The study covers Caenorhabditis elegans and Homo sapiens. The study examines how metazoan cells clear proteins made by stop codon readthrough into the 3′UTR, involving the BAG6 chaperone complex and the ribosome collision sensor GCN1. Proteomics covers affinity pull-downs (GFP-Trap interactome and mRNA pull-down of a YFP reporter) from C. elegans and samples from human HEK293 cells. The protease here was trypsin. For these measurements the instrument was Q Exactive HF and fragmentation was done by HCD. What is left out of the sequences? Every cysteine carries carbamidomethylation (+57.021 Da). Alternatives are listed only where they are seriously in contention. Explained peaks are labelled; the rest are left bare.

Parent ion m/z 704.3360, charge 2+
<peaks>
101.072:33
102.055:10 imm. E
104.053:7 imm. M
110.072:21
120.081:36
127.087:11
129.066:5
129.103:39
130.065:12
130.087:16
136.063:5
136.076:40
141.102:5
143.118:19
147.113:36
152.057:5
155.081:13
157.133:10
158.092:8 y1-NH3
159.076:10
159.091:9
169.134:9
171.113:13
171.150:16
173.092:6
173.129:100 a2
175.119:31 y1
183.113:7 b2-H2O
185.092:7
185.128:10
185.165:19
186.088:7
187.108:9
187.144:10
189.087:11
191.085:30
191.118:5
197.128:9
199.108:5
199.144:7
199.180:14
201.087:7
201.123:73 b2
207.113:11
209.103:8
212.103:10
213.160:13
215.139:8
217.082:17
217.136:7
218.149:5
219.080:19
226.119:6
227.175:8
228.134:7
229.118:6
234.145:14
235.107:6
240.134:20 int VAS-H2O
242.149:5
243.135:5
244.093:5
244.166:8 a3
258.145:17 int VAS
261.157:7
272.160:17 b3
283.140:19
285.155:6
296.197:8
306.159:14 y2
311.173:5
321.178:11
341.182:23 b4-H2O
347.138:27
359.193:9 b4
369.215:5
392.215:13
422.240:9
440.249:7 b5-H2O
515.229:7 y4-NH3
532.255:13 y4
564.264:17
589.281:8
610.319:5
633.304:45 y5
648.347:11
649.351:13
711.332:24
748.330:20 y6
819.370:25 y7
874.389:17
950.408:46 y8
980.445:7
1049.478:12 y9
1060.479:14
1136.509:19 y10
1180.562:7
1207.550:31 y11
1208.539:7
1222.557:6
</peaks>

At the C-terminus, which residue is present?
It is arginine (R).

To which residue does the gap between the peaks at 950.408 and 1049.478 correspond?
Between the peaks lies a gap of 99.070, matching valine (V), for which the residue mass is 99.068.

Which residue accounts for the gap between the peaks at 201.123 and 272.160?
The peaks are 71.037 apart, matching alanine (A) with residue mass 71.037.

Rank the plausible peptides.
{"TVASVMADTPEMR": "high, 99%"}